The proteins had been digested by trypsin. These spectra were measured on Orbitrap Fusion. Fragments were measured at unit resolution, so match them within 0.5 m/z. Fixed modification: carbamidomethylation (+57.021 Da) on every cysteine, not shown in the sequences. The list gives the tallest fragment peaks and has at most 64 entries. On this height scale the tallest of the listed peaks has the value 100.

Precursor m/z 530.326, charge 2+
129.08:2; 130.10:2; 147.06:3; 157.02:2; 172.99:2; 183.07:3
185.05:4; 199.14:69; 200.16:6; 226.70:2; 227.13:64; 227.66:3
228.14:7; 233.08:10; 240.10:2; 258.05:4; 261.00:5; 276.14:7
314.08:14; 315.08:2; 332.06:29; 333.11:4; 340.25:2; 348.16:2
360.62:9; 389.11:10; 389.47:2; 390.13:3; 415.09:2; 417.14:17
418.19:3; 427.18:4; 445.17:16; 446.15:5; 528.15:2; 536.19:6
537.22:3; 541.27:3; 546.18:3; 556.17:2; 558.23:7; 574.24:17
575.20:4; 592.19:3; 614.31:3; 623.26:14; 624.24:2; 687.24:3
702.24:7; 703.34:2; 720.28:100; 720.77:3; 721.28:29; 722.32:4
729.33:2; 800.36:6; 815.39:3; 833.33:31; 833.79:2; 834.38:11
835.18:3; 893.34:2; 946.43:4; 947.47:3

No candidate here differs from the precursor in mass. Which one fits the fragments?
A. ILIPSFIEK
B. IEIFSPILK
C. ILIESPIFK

The answer is A, ILIPSFIEK.

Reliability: 0.99
Peak annotations: [(720.28, "y6"), (199.14, "a2"), (227.13, "b2"), (833.33, "y7"), (417.14, "y7(2+)"), (623.26, "y5"), (389.11, "y3"), (360.62, "y6(2+)"), (276.14, "y2"), (702.24, "y6-18"), (536.19, "y4"), (258.05, "y2-18"), (946.43, "y8"), (147.06, "y1"), (815.39, "y7-18"), (947.47, "y8 iso1"), (129.08, "y1-18"), (624.24, "y5 iso1"), (340.25, "b3")]